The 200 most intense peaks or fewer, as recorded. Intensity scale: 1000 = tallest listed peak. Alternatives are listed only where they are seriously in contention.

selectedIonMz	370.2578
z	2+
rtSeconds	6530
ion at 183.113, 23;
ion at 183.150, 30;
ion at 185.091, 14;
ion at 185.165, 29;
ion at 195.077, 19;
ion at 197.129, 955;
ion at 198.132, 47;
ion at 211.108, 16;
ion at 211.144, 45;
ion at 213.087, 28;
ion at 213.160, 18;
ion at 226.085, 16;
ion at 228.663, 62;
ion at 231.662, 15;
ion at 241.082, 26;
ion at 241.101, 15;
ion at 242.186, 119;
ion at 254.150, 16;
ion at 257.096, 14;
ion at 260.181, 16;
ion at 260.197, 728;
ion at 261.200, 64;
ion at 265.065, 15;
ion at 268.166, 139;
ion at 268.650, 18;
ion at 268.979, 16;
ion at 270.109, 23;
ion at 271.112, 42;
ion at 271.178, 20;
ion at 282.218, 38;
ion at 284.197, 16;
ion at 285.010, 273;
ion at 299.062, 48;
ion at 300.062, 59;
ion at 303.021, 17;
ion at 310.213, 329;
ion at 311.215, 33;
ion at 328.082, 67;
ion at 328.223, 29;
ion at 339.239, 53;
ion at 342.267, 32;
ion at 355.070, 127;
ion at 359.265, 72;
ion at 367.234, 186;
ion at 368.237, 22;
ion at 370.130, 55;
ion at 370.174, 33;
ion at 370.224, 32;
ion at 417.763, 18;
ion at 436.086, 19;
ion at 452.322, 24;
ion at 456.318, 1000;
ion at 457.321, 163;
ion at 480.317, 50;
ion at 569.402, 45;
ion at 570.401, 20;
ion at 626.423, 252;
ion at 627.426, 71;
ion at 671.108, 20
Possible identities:
1. LGIPVIK: 0.99
Calculated monoisotopic mass: 738.5004 Da | Bond coverage: 5 of 6 | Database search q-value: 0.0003 | Protein match: UDP-N-acetylmuramate--L-alanine ligase (murC, Q8KGD5) | Stretches of unproven order: I6-K7
Annotated peaks: 456.32 = y4+, 197.13 = internal PV, 260.20 = y2+, 310.21 = internal IPV, 626.42 = y6+, 367.23 = internal GIPV, 457.32 = y4+ isotope, 268.17 = internal GIP, 242.19 = y2-H2O+, 359.27 = y3+, 627.43 = y6+ isotope, 261.20 = y2+ isotope, 228.66 = y4++, 480.32 = b5+, 198.13 = internal PV isotope, 569.40 = y5+, 211.14 = internal IP, 311.22 = internal IPV isotope, 183.15 = internal IP-CO, 185.17 = internal VI-CO, 452.32 = a5+, 368.24 = internal GIPV isotope, 570.40 = y5+ isotope, 213.16 = internal VI, 284.20 = b3+

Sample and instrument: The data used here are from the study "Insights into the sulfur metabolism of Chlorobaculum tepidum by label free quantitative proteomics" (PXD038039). Material from Chlorobaculum tepidum TLS was analysed. Conditions of this sample: material: whole cell lysate; time: 40 hours post incubation. Proteins were digested with trypsin. MS2 fragmentation method: HCD.